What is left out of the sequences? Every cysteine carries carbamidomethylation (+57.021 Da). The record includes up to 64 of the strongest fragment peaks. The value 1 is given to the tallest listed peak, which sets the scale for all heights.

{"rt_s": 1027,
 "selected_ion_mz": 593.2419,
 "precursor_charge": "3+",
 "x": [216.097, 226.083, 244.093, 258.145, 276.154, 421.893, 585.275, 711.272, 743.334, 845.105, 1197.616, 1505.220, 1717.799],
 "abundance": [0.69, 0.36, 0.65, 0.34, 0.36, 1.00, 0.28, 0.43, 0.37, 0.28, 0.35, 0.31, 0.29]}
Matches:
  NEIGTDMCNHTNDEK: fairly confident, 90%
PTMs: only the fixed ones
Elemental formula: C68H108N22O30S2
Precursor mass error: -0.2 ppm
Explained intensity: 56%
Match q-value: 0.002
Precursor neutral mass: 1776.704 Da
Stretches of unproven order: N1-E2, G4-N9, H10-D13, E14-K15
Annotation: {"a2": 216.10, "b2-H2O": 226.08, "b2": 244.09, "y2-H2O": 258.15, "y2": 276.15, "y12^2": 711.27, "y6": 743.33}

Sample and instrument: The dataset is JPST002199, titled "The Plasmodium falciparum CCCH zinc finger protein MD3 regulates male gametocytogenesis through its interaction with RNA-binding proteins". BioID proximity labelling in gametocytes, streptavidin enrichment of biotinylated proteins, then LC-MS/MS proteomics. Conditions of this sample: organism: Plasmodium falciparum. Proteins were digested with trypsin. Ion dissociation was performed by HCD.